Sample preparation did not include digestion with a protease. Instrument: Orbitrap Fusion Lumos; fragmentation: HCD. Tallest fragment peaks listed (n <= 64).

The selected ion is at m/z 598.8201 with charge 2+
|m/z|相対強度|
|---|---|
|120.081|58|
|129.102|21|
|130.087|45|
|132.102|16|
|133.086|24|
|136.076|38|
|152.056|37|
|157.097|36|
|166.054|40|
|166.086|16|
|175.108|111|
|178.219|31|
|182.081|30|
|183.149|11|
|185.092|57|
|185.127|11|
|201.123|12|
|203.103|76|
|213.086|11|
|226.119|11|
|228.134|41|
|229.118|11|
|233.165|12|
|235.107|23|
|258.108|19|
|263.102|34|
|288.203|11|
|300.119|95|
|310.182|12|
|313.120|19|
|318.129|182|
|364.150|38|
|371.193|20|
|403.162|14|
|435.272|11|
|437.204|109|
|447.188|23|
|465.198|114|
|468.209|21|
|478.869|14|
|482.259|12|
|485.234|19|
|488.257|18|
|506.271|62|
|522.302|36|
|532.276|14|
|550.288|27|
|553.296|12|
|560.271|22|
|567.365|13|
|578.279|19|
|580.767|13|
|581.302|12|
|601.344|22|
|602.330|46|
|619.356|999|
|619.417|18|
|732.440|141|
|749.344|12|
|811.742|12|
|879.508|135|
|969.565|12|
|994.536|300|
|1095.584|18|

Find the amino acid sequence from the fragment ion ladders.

Precursor neutral mass is 1195.626 Da (m/z 598.8201, charge state 2+).

With water plus a proton (19.018) as the starting point, the y ladder from the C-terminus reads:
y1 132.102: +113.084 = L/I
y2 288.203: +156.101 = R
y3 435.272: +147.069 = F
y4 522.302: +87.030 = S
y5 619.356: +97.054 = P
y6 732.440: +113.084 = L/I
y7 879.508: +147.068 = F
y8 994.536: +115.028 = D
y9 1095.584: +101.048 = T
End of the y ladder to MH+: 101.05 = T

b series, read from the N-terminus, starting from a proton (1.007):
b2 203.103: +202.096 = perhaps A + M, or C + V, or T + T (order unknown)
b3 318.129: +115.026 = D
b4 465.198: +147.069 = F
b5 578.279: +113.081 = L/I

Matched to TTDFIPSFRL, 1195.624 Da calc. These steps cannot tell L from I.

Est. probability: 99%
Peak labels: y1+ +L (132.102); y2+ +R (288.203); y3+ +F (435.272); y4+ +S (522.302); y5+ +P (619.356); y5++ (310.182); y6+ +I (732.440); y7+ +F (879.508); y8+ +D (994.536); y9+ +T (1095.584); b2+ +TT (203.103); b3+ +D (318.129); b4+ +F (465.198); b5+ +I (578.279); y5-H2O+ (601.344); y5-NH3+ (602.330); b2-H2O+ (185.092); b3-H2O+ (300.119); b4-H2O+ (447.188); b5-H2O+ (560.271); a2+ (175.108); a4+ (437.204); a5+ (550.288); internal SF (235.107); internal DF (263.102); internal TDF (364.150); immonium F (120.081)